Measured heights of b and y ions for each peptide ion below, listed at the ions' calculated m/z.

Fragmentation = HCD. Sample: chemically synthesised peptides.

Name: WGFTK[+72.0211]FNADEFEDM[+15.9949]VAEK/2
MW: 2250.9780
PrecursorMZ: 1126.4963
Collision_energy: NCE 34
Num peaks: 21
147.113 46 y1
244.108 100 b2
276.155 24 y2
347.193 71 y3
391.176 44 b3
446.261 27 y4
492.224 10 b4
593.296 32 y5
692.340 27 b5
708.317 21 b11++
708.323 21 y6
837.366 19 y7
839.409 9 b6
953.452 8 b7
984.434 19 y8
1113.477 17 y9
1139.516 10 b9
1228.504 28 y10
1299.541 18 y11
1413.584 26 y12
1560.652 27 y13

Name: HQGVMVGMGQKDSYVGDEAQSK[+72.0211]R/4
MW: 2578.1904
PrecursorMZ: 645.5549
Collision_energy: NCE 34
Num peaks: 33
175.119 32 y1
266.125 29 b2
295.666 4 y4++
323.146 5 b3
326.665 5 b6++
331.185 4 y5++
355.176 5 b7++
375.235 16 y2
422.215 29 b4
462.267 97 y3
553.255 40 b5
590.326 100 y4
634.797 14 b12++
652.324 32 b6
661.363 86 y5
678.313 25 b13++
709.345 27 b7
759.845 24 b14++
790.405 29 y6
809.379 7 b15++
837.890 3 b16++
840.385 22 b8
895.403 25 b17++
897.407 6 b9
905.432 17 y7
959.925 7 b18++
962.454 61 y8
964.444 10 y17++
1025.466 25 b10
1061.522 6 y9
1153.561 4 b11
1311.618 2 y11
1426.645 3 y12

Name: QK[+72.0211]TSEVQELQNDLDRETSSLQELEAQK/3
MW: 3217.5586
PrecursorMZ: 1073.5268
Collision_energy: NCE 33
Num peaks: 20
147.113 45 y1
275.171 33 y2
329.182 100 b2
346.208 84 y3
430.230 32 b3
475.251 49 y4
588.335 33 y5
717.378 21 y6
845.436 27 y7
873.947 22 y15++
931.461 19 y16++
1043.998 34 b17++
1052.511 41 y18++
1109.053 78 y19++
1173.575 52 y20++
1237.604 62 y21++
1287.138 53 y22++
1351.659 21 y23++
1395.175 40 y24++
1445.699 95 y25++